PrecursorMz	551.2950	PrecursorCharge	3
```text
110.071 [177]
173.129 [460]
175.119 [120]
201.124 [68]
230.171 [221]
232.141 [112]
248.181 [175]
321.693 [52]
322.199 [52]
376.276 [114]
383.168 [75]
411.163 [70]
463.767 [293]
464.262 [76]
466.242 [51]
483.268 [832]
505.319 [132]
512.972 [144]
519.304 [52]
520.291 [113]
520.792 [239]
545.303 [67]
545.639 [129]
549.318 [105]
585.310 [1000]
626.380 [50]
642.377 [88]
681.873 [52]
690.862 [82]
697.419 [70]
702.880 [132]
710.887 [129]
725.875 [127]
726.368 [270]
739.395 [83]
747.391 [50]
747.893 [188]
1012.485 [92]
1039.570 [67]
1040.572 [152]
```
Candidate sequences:
1. [TMT6plex]-KREAPDQDPGGPR, probability 0.65
2. K[TMT6plex]REAPDQDPGGPR, probability 0.05
Same sequence; the site is what is uncertain.
Measured neutral mass: 1650.863 Da
Assigned peaks (top candidate):
b8++ 585.310
y5 483.268
b6++ 463.767
cleaved tag 230.171
y1 175.119
b11++ 690.862
b4-NH3 697.419
y5-NH3 466.242
b3-NH3 626.380

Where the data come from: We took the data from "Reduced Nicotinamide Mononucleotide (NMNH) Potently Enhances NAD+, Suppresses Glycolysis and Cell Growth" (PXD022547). The material is from Homo sapiens. Sample details: material: cultured cells. Proteolysis: trypsin. Note that the data were acquired on Orbitrap Fusion Lumos with HCD fragmentation.